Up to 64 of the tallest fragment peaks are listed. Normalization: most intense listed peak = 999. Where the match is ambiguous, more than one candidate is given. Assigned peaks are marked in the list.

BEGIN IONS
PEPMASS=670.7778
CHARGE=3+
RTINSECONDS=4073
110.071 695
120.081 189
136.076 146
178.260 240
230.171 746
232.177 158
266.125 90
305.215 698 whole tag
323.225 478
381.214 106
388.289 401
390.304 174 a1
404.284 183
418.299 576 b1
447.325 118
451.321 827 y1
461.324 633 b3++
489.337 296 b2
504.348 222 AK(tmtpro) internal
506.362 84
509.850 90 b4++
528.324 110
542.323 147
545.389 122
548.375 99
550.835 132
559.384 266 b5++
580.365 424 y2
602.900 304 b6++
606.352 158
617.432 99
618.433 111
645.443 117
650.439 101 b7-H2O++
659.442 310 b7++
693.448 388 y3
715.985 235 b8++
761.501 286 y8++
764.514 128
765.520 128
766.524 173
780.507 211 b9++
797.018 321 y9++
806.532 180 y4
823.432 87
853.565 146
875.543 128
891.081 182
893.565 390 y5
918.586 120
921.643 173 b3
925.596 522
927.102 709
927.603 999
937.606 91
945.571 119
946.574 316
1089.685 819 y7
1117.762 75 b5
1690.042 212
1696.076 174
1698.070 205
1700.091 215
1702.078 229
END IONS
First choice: (tmtpro)-IAK(tmtpro)PVSLLEK(tmtpro)
Estimated confidence: 99%
Runners-up: none close
Mods: a TMTpro tag on the N-terminus, a TMTpro tag on K3 and a TMTpro tag on K10 | Elemental formula: C75[13C]21H167N15[15N]6O23 | Explained intensity: 45% | Cleavages seen: 9 of 9 | Measured neutral mass: 2009.312 Da | Order not fixed by the main ion series: none

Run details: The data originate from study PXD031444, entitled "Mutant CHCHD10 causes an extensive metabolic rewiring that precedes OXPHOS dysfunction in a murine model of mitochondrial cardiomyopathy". The sample was prepared from Mus musculus. Sample conditions: material: heart. Digestion enzyme: trypsin. Precursors were fragmented using HCD; instrument: Orbitrap Fusion Lumos.